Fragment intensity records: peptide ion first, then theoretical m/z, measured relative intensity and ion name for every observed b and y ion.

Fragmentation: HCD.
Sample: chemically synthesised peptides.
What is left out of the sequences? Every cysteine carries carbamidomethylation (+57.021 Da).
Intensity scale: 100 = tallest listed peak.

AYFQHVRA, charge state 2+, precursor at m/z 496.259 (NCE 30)
- 235.108 (41) b2
- 241.645 (6) y4^2
- 246.156 (16) y2
- 305.675 (5) y5^2
- 324.150 (1) b5^2
- 345.224 (23) y3
- 379.209 (65) y6^2
- 382.176 (7) b3
- 451.735 (7) b7^2
- 460.741 (51) y7^2
- 482.283 (70) y4
- 510.235 (3) b4
- 610.342 (63) y5
- 647.294 (7) b5
- 746.362 (5) b6
- 757.410 (100) y6
- 920.474 (4) y7

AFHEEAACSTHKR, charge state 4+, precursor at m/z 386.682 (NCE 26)
- 175.119 (15) y1
- 220.640 (2) y3^2
- 243.111 (2) b4^2
- 287.145 (2) y7^3
- 303.214 (6) y2
- 307.632 (5) b5^2
- 314.680 (8) y5^2
- 343.151 (2) b6^2
- 356.172 (7) b3
- 394.695 (50) y6^2
- 430.214 (52) y7^2
- 440.273 (8) y3
- 442.539 (62) y11^3
- 465.732 (27) y8^2
- 485.214 (5) b4
- 491.561 (100) y12^3
- 530.254 (9) y9^2
- 541.320 (9) y4
- 594.775 (32) y10^2
- 614.257 (15) b5
- 628.353 (15) y5
- 663.304 (2) y11^2
- 685.294 (14) b6
- 788.383 (6) y6

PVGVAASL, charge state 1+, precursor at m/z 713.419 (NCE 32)
- 132.102 (1) y1
- 197.128 (42) b2
- 219.134 (10) y2
- 254.150 (100) b3
- 290.171 (6) y3
- 353.218 (84) b4
- 361.208 (4) y4
- 424.255 (62) b5
- 460.277 (3) y5
- 495.293 (42) b6
- 517.298 (4) y6
- 582.325 (14) b7
- 616.366 (3) y7

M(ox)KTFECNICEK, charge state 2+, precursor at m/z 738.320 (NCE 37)
- 147.113 (24) y1
- 276.138 (57) b2
- 377.185 (17) b3
- 407.167 (2) b6^2
- 436.186 (100) y3
- 524.254 (2) b4
- 549.270 (22) y4
- 663.313 (16) y5
- 664.802 (6) y10^2
- 813.327 (3) b6
- 823.344 (31) y6
- 927.370 (7) b7
- 952.386 (22) y7
- 1040.454 (2) b8
- 1099.455 (34) y8
- 1200.485 (38) b9
- 1328.597 (4) y10

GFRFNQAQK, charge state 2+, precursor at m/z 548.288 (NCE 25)
- 147.113 (54) y1
- 205.097 (5) b2
- 275.171 (30) y2
- 311.658 (2) b5^2
- 346.208 (20) y3
- 361.198 (12) b3
- 375.688 (14) b6^2
- 411.206 (26) b7^2
- 446.243 (4) y7^2
- 474.267 (4) y4
- 475.236 (16) b8^2
- 508.267 (5) b4
- 519.778 (4) y8^2
- 588.310 (5) y5
- 622.310 (15) b5
- 735.378 (13) y6
- 750.368 (38) b6
- 821.405 (100) b7
- 891.480 (2) y7
- 949.464 (94) b8

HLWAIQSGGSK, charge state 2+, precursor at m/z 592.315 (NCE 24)
- 147.113 (2) y1
- 234.145 (1) y2
- 251.150 (76) b2
- 348.188 (2) y4
- 435.220 (4) y5
- 437.230 (8) b3
- 508.267 (4) b4
- 523.785 (3) y10^2
- 563.278 (5) y6
- 621.351 (4) b5
- 676.362 (7) y7
- 747.400 (19) y8
- 749.409 (2) b6
- 933.479 (100) y9
- 1046.563 (17) y10

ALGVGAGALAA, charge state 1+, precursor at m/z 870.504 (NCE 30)
- 161.092 (4) y2
- 185.128 (19) b2
- 242.150 (45) b3
- 274.176 (11) y3
- 341.218 (14) b4
- 398.240 (17) b5
- 402.235 (3) y5
- 469.277 (28) b6
- 473.272 (6) y6
- 526.298 (48) b7
- 530.293 (14) y7
- 597.336 (100) b8
- 629.362 (3) y8
- 686.383 (5) y9
- 710.420 (32) b9
- 781.457 (14) b10

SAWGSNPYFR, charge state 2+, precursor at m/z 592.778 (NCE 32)
- 159.076 (11) b2
- 175.119 (13) y1
- 322.187 (5) y2
- 345.156 (4) b3
- 402.177 (7) b4
- 485.251 (4) y3
- 513.743 (6) y8^2
- 582.303 (52) y4
- 696.346 (17) y5
- 783.378 (26) y6
- 840.400 (100) y7
- 1026.479 (25) y8

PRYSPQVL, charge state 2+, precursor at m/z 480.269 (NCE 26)
- 132.102 (14) y1
- 231.170 (19) y2
- 254.161 (3) b2
- 301.158 (4) b5^2
- 365.188 (22) b6^2
- 414.722 (14) b7^2
- 417.224 (3) b3
- 456.282 (2) y4
- 504.257 (20) b4
- 729.368 (100) b6
- 828.436 (26) b7

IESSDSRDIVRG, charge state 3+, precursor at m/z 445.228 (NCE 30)
- 243.134 (12) b2
- 280.164 (1) y5^2
- 331.209 (1) y3
- 401.730 (41) y7^2
- 444.293 (20) y4
- 459.244 (2) y8^2
- 502.760 (4) y9^2
- 546.276 (100) y10^2
- 559.320 (5) y5
- 610.797 (88) y11^2

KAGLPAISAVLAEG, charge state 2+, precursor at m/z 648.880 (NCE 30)
- 205.082 (18) y2
- 276.119 (16) y3
- 326.213 (2) b7^2
- 369.729 (3) b8^2
- 370.245 (43) b4
- 389.203 (7) y4
- 405.248 (26) b9^2
- 454.782 (41) b10^2
- 488.271 (1) y5
- 511.324 (20) b11^2
- 538.335 (6) b6
- 546.842 (5) b12^2
- 611.364 (2) b13^2
- 651.419 (18) b7
- 738.451 (7) b8
- 809.488 (41) b9
- 908.556 (100) b10
- 1021.640 (35) b11
- 1092.678 (26) b12

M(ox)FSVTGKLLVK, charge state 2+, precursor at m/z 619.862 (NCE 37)
- 147.113 (57) y1
- 246.181 (39) y2
- 295.111 (100) b2
- 359.265 (22) y3
- 379.760 (6) y7^2
- 382.143 (31) b3
- 472.349 (25) y4
- 472.811 (6) y9^2
- 481.212 (2) b4
- 546.345 (4) y10^2
- 582.259 (4) b5
- 600.444 (8) y5
- 657.466 (31) y6
- 758.513 (61) y7
- 767.376 (4) b7
- 857.582 (27) y8
- 880.460 (10) b8
- 944.614 (61) y9
- 993.544 (4) b9
- 1091.682 (10) y10

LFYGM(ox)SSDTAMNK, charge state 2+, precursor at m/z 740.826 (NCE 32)
- 147.113 (14) y1
- 261.156 (100) y2
- 392.196 (22) y3
- 424.223 (3) b3
- 463.233 (17) y4
- 481.245 (2) b4
- 500.707 (7) y9^2
- 564.281 (30) y5
- 679.308 (13) y6
- 684.284 (3) y12^2
- 766.340 (20) y7
- 853.372 (47) y8
- 917.371 (2) b8
- 1000.407 (13) y9
- 1057.429 (54) y10
- 1220.492 (31) y11
- 1367.561 (2) y12

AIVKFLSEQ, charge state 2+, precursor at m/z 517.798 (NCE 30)
- 147.076 (100) y1
- 185.128 (36) b2
- 276.119 (5) y2
- 284.197 (6) b3
- 363.151 (7) y3
- 559.360 (6) b5
- 623.304 (5) y5
- 672.444 (10) b6
- 751.398 (16) y6
- 759.476 (4) b7
- 850.467 (44) y7
- 888.519 (7) b8